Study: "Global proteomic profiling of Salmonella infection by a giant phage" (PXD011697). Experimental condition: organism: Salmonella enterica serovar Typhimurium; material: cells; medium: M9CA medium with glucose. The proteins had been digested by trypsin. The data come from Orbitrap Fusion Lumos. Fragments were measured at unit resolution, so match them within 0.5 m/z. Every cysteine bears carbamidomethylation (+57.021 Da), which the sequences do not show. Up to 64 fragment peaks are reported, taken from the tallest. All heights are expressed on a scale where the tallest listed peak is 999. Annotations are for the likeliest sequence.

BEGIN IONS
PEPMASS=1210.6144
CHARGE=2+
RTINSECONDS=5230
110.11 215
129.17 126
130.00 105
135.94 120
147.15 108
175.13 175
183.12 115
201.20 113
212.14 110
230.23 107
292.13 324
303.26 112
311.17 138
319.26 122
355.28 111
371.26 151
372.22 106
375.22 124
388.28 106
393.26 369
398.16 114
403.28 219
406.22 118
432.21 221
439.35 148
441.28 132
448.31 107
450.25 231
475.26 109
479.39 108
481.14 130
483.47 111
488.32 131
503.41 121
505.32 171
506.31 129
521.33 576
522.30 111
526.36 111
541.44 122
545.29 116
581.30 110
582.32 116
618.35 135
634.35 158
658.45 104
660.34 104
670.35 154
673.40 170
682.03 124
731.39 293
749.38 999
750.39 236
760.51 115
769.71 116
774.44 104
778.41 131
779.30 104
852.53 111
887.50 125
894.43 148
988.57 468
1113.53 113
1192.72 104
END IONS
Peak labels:
y(1)	147.15
y(3)	319.26
y(4)	448.31
y(5)	505.32
y(6)	618.35
y(7)	778.41
y(9)	988.57
b(3)	292.13
b(4)	393.26
b(5)	450.25
b(6)	521.33
b(7)	634.35
b(8)	749.38
y(1)-H2O	129.17
y(2)-H2O	230.23
y(5)-NH3	488.32
b(4)-H2O	375.22
b(5)-H2O	432.21
b(8)-H2O	731.39
b(12)-H2O	1113.53
immonium H	110.11
b(6)+i	522.30
b(8)+i	750.39
Candidates, best first:
1) [Delta:H(2)C(2)]-AGHTGALDPLATGMLPICLGEATK - very likely
Modified residues: an acetaldehyde adduct on the N-terminus | Precursor error: -4.0 ppm | Bonds covered: 13 of 23 | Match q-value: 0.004 | Precursor neutral mass: 2419.214 Da